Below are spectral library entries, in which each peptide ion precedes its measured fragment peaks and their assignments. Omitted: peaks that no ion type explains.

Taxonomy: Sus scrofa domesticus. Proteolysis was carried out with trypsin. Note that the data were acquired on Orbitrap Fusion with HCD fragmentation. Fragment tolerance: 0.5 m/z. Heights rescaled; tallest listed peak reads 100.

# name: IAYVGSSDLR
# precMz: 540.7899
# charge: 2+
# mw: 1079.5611
m/z	Rel. Int.	ion
136.0	100	Y immonium
157.0	28	a2 or y1-18
175.2	11	y1
185.0	31	b2
288.2	47	y2
320.3	4	a3
348.2	20	b3
419.2	3	a4
577.2	9	y5
634.4	84	y6
635.2	24	y6 isotope
716.4	4	y7-17
733.4	35	y7
734.5	20	y7 isotope
896.5	33	y8
967.5	23	y9
968.5	14	y9 isotope
P(correct): 99%

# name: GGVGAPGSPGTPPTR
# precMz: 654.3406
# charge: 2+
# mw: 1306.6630
m/z	Rel. Int.	ion
175.2	6	y1
214.1	5	b3
243.1	19	a4
271.1	8	b4
314.2	33	a5
342.3	10	b5
356.1	3	y3-17
373.1	4	y3
398.0	9	y8-18^2
453.3	6	y4-17
470.3	26	y4
471.3	6	y4 isotope
483.9	21	y10^2
571.4	4	y5
628.4	5	y6
645.3	4	precursor-18^2
708.4	4	y7-17
725.4	43	y7
726.4	13	y7 isotope
812.4	6	y8
869.5	10	y9
870.5	5	y9 isotope
949.6	3	y10-17
966.5	100	y10
967.5	57	y10 isotope
1094.5	6	y12
P(correct): 99%

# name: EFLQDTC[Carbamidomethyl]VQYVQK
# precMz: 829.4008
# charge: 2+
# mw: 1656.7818
m/z	Rel. Int.	ion
129.1	18	y1-18
136.1	10	Y immonium
147.1	35	y1
249.1	100	a2
257.1	23	y2-18
258.1	46	y2-17
275.1	40	y2
277.1	87	b2
372.2	25	b3-18
374.2	48	y3
375.2	10	y3 isotope
390.1	14	b3
537.2	40	y4
538.3	18	y4 isotope
605.3	9	a5
615.3	9	b5-18
647.4	10	y5-18
665.5	32	y5
666.4	12	y5 isotope
764.4	18	y6
924.4	18	y7
925.5	11	y7 isotope
1025.5	30	y8
1026.5	17	y8 isotope
1140.5	50	y9
1141.5	36	y9 isotope
1251.5	14	y10-17
1252.7	12	y10-17 isotope
1268.6	13	y10
1269.6	12	y10 isotope
P(correct): 99%

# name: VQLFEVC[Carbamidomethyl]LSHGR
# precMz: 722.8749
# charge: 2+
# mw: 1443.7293
m/z	Rel. Int.	ion
120.2	13	F immonium
211.1	24	b2-17
228.1	100	b2
232.3	8	y2
341.3	30	b3
369.3	10	y3
456.4	15	y4
460.5	9	a4
569.5	17	y5
570.5	8	y5 isotope
609.7	11	y10^2
617.5	8	b5
729.6	54	y6
730.6	12	y6 isotope
828.6	50	y7
829.6	17	y7 isotope
957.7	57	y8
958.8	24	y8 isotope
1104.8	66	y9
1105.8	39	y9 isotope
1217.9	56	y10
1218.9	53	y10 isotope
P(correct): 99%